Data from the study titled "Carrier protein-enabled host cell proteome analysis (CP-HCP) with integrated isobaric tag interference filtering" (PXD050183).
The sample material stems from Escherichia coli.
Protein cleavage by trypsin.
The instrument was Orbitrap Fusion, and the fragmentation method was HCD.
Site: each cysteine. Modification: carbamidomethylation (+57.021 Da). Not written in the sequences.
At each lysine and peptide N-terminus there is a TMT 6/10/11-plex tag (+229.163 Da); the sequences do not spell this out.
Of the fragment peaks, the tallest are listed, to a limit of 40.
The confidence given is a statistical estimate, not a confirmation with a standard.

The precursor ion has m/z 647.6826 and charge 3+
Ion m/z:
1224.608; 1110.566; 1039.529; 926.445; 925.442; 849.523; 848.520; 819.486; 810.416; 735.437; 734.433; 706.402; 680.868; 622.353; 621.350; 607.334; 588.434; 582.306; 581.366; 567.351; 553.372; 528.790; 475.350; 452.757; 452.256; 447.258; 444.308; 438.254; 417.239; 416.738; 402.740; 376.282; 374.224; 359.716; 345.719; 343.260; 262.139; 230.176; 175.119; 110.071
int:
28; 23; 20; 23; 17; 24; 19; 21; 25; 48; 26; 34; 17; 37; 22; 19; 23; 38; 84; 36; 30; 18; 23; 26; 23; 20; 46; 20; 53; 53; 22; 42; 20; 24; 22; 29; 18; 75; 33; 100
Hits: {"ITHHNALDLDMYLR": 0.99}
Modified residues: only the fixed ones
Bond coverage: 10 of 13
Observed mass: 1940.026 Da
Residues whose order the peaks leave open: L9-D10, M11-L13
Peak labels:
* 175.119 = y1+
* 582.306 = y4+
* 810.416 = y6+
* 925.442 = y7+
* 343.260 = b1+
* 444.308 = b2+
* 581.366 = b3+
* 359.716 = b4++
* 416.738 = b5++
* 452.256 = b6++
* 553.372 = a3+
* 110.071 = immonium H
* 417.239 = b5++ 13C
* 452.757 = b6++ 13C